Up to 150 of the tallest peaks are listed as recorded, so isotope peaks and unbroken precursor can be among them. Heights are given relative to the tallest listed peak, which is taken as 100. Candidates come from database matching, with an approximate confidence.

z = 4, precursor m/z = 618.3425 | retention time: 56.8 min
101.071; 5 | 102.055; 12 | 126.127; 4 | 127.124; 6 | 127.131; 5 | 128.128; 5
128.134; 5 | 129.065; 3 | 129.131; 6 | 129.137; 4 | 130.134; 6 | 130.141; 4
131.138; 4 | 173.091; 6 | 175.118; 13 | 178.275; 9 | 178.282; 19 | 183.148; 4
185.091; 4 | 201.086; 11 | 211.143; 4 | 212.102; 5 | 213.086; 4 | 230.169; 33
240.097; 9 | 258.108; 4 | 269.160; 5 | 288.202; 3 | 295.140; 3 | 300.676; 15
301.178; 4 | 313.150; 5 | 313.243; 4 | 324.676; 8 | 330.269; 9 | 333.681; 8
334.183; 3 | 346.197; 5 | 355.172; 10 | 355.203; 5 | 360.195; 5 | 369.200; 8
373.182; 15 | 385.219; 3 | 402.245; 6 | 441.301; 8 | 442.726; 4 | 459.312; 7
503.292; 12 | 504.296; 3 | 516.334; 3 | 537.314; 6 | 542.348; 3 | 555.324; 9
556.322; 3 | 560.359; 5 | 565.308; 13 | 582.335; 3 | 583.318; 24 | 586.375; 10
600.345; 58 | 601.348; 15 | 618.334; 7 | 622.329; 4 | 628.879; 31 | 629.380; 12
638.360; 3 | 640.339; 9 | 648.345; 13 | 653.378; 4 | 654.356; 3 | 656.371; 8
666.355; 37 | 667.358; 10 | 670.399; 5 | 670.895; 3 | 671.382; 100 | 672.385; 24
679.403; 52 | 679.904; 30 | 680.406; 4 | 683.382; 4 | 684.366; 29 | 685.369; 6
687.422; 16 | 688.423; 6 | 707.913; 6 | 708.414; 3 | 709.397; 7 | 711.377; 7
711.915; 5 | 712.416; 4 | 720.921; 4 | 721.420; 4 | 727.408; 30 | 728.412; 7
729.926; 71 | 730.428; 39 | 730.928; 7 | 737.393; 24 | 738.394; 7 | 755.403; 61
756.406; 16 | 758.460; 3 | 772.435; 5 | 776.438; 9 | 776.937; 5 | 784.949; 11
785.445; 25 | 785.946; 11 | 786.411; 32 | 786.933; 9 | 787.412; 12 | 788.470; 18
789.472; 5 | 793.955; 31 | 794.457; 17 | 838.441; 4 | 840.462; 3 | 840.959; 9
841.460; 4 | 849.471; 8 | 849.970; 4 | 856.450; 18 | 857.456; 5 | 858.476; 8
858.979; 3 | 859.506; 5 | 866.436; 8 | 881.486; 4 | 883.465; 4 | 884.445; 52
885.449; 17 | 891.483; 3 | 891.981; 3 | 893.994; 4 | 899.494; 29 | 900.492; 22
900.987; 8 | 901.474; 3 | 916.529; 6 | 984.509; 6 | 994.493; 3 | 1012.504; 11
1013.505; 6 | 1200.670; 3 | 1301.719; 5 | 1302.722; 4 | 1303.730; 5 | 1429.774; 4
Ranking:
1. ESRPLTAEQTTK[TMT6plex]LDAPTNLR - very strong
Modified residues: a TMT 6/10/11-plex tag on K12 | Elemental formula: C102[13C]4H181N30[15N]O36 | Mass error: +0.8 ppm | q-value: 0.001 | Precursor neutral mass: 2469.341 Da | Order not shown by the fragments: E1-R3, P4-L5
Matched peaks: 101.071 Q immonium, 102.055 a1, 126.127 reporter, 127.124 reporter, 127.131 reporter, 128.128 reporter, 128.134 reporter, 129.131 reporter, 129.137 reporter, 130.134 reporter, 130.141 reporter, 131.138 reporter, 173.091 internal TA, 175.118 y1, 183.148 internal PL-28, 201.086 internal AE, 211.143 internal PL, 230.169 tag ion, 240.097 internal EQ-18, 258.108 internal EQ, 288.202 y2, 295.140 internal PTN-18, 300.676 y5^2+, 301.178 y5^2+ 13C, 313.150 internal PTN, 333.681 b6-18^2+, 334.183 b6-18^2+ 13C, 355.172 b3-18, 369.200 b7-18^2+, 373.182 b3, 385.219 y3-17, 402.245 y3, 441.301 internal TK[TMT6plex]-18, 442.726 b8^2+, 459.312 internal TK[TMT6plex], 503.292 y4, 504.296 y4 13C, 542.348 internal TTK[TMT6plex]-18, 555.324 a5, 556.322 a5 13C, 560.359 internal TTK[TMT6plex], 565.308 b5-18, 582.335 y5-18, 583.318 b5, 586.375 internal K[TMT6plex]LD, 600.345 y5, 601.348 y5 13C, 628.879 y9^2+, 629.380 y9^2+ 13C, 653.378 y6-18, 654.356 y6-17, 656.371 a6, 666.355 b6-18, 667.358 b6-18 13C, 670.399 y10-18^2+, 670.895 y10-18^2+ 13C, 671.382 y6, 672.385 y6 13C, 679.403 y10^2+, 679.904 y10^2+ 13C, 680.406 y10^2+ 13C2, 684.366 b6, 685.369 b6 13C, 687.422 internal TK[TMT6plex]LD, 688.423 internal TK[TMT6plex]LD 13C, 720.921 y11-18^2+, 721.420 y11-18^2+ 13C, 727.408 a7, 728.412 a7 13C, 729.926 y11^2+, 730.428 y11^2+ 13C, 730.928 y11^2+ 13C2, 737.393 b7-18, 738.394 b7-18 13C, 755.403 b7, 756.406 b7 13C, 784.949 y12-18^2+, 785.445 y12-17^2+, 785.946 y12-17^2+ 13C, 786.411 y7, 787.412 y7 13C, 793.955 y12^2+, 794.457 y12^2+ 13C, 849.471 y13-18^2+, 849.970 y13-18^2+ 13C, 856.450 a8, 857.456 a8 13C, 858.476 y13^2+, 858.979 y13^2+ 13C, 866.436 b8-18, 881.486 y8-18, 884.445 b8, 885.449 b8 13C, 891.483 b14-18^2+, 891.981 b14-18^2+ 13C, 893.994 y14^2+, 899.494 y8, 900.492 y8 13C, 984.509 a9, 994.493 b9-18, 1012.504 b9, 1013.505 b9 13C

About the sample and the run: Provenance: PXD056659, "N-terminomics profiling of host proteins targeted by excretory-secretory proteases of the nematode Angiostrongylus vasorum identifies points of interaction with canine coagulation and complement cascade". Organisms in this study: Canis lupus familiaris and Angiostrongylus vasorum. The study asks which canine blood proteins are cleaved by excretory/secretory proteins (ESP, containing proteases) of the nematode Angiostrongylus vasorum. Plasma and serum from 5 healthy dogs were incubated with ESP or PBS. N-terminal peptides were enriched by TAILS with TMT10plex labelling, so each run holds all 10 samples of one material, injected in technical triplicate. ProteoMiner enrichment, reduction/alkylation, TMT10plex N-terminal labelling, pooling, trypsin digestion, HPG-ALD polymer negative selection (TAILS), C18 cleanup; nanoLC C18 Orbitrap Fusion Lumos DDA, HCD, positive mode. Sample conditions: material: serum; health: healthy; tmt channels: Angiostrongylus vasorum ESP-treated and PBS control, 5 dogs each; extract: post-polymer N-terminal peptides (TAILS). Enzyme used for proteolysis: trypsin. Run on Orbitrap Fusion Lumos, fragmented with HCD.